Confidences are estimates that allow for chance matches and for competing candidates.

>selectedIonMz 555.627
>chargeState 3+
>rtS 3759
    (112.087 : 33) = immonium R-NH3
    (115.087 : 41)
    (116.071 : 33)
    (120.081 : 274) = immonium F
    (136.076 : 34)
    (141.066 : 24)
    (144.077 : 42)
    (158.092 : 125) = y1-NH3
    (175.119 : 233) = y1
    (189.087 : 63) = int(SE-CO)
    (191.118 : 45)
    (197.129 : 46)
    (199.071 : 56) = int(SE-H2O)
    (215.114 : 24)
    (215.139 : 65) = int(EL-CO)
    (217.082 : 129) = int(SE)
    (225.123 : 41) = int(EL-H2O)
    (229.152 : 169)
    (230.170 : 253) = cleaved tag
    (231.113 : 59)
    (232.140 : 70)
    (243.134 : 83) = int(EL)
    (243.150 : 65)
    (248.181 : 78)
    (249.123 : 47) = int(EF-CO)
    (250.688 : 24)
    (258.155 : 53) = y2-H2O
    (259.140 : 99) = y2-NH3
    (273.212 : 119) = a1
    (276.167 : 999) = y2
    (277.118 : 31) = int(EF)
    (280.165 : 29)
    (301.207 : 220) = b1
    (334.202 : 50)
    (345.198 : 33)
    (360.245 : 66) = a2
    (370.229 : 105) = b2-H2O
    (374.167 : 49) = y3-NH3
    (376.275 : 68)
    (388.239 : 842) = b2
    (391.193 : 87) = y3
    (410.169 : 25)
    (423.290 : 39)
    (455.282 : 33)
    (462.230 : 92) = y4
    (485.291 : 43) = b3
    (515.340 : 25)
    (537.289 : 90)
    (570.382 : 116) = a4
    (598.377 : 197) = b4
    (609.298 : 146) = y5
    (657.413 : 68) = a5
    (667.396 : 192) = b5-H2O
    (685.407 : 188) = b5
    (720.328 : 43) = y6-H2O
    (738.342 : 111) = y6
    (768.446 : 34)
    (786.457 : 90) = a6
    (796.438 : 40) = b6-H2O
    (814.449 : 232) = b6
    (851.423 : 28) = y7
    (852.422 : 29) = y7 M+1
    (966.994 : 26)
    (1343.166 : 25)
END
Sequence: (tmt)-ASPLSELEFADTR (99%)
Modified residues: a TMT 6/10/11-plex tag on the N-terminus | Molecular formula: C70[13C]4H118N17[15N]O25 | Explained intensity: 82% | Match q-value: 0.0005 | Species: Pisum sativum | Observed mass: 1663.859 Da | Order not shown by the fragments: none

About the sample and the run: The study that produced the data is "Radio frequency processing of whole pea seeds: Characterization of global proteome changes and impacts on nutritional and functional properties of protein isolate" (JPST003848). This sample is of Lathyrus oleraceus subsp. oleraceus origin. Sample conditions: material: seed protein isolate. Proteins were proteolysed with trypsin. Data were collected with HCD fragmentation on Q Exactive.